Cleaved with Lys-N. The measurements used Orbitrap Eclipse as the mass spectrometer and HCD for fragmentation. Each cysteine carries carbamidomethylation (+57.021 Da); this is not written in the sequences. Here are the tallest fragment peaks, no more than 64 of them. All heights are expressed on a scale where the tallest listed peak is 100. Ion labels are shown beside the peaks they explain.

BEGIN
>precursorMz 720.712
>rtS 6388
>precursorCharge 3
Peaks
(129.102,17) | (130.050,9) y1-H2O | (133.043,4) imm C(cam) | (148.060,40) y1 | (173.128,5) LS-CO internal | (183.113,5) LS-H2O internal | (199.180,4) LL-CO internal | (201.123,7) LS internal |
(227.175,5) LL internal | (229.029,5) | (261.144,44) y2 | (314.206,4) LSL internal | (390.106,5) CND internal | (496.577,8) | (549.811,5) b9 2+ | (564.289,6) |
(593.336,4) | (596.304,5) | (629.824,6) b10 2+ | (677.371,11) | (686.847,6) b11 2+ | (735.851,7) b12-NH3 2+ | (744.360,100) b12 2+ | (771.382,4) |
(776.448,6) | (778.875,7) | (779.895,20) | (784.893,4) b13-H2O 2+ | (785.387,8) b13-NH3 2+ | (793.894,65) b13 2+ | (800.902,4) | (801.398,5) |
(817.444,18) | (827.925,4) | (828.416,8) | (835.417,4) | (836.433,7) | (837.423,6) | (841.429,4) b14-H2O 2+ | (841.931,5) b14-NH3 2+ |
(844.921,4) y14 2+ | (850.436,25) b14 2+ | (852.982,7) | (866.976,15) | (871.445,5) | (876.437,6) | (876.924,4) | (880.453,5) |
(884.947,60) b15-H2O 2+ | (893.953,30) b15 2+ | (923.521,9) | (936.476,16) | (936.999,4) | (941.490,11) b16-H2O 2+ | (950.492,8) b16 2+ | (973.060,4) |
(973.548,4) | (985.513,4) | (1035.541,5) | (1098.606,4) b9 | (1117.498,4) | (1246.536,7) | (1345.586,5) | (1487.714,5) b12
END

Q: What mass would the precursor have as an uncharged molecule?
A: With 1.00728 as the proton mass, (m/z − 1.00728) × 3 = 2159.114 Da.

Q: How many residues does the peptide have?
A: Residues: 18.

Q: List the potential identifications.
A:
1) KIETELRDICNDVLSLLE | 99%
Probably co-isolated: KLHVDPENFRLLGNVLVCVLARNFG (4+), giving 564.289 y5; 593.336 b5; 677.371 y6; 936.476 y8; 1035.541 y9